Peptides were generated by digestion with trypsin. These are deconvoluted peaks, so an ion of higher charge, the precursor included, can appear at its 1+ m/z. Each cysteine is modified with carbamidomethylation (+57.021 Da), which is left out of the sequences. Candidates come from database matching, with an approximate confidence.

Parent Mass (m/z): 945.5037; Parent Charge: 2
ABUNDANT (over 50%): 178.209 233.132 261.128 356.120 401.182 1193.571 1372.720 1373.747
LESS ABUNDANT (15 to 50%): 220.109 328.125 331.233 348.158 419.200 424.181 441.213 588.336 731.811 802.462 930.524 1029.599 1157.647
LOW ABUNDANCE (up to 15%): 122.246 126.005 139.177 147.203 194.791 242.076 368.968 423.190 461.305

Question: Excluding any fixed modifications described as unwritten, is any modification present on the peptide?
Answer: Yes. To report: oxidation on M1.

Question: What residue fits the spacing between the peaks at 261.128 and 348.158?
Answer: A gap of 87.030 fits serine (S), residue mass 87.032.

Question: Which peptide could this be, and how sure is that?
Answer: M[+15.9949]LSAVSQQVQTIQEALK, confident, 99%

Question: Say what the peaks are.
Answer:
| m/z | ion |
|---|---|
| 331.233 | y3 |
| 588.336 | y5 |
| 802.462 | y7 |
| 930.524 | y8 |
| 1029.599 | y9 |
| 1157.647 | y10 |
| 1372.720 | y12 |
| 261.128 | b2 |
| 348.158 | b3 |
| 419.200 | b4 |
| 401.182 | b4-H2O |
| 233.132 | a2 |

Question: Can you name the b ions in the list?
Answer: b2, b3 and b4.

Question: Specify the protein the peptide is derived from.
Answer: Dynein heavy chain, cytoplasmic (LOC118274050, A0A9R0EEP0, Spodoptera frugiperda), residues 1954 to 1970 (other genes whose proteins hold it: 2).

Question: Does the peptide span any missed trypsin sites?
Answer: Count: 0.